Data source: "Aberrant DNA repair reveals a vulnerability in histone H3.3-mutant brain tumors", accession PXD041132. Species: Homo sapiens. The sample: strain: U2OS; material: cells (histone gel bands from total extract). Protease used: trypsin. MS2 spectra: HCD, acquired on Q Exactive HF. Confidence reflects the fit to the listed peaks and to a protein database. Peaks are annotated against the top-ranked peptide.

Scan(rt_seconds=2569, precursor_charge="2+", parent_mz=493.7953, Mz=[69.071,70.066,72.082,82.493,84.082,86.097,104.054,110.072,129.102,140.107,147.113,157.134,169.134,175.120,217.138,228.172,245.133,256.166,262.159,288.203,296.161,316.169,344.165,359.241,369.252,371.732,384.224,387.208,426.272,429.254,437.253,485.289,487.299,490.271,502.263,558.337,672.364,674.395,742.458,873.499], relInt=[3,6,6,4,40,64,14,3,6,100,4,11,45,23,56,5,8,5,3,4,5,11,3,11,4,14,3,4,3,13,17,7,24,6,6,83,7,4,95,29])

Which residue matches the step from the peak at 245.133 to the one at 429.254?
The interval measures 184.121 and matches lysine (K) with propionylation, residue mass 184.121.

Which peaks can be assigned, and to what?
175.120 y1 | 288.203 y2 | 359.241 y3 | 487.299 y4 | 558.337 y5 | 742.458 y6 | 371.732 y6^2 | 873.499 y7 | 437.253 y7^2 | 245.133 b2 | 429.254 b3 | 217.138 a2 | 228.172 internal K(prop)A-CO | 256.166 internal K(prop)A | 316.169 internal MK(prop) | 384.224 internal K(prop)AQ | 387.208 internal MK(prop)A | 86.097 immonium L/I | 104.054 immonium M

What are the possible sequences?
1. IMK(prop)AQALR [good, 90%]

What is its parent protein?
Putative heat shock protein HSP 90-alpha A4 (HSP90AA4P, Q58FG1), residues 301 to 308 (other genes whose proteins hold it: 3).

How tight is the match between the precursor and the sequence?
The mass error is +1.8 ppm, as the calculated m/z is 493.7944.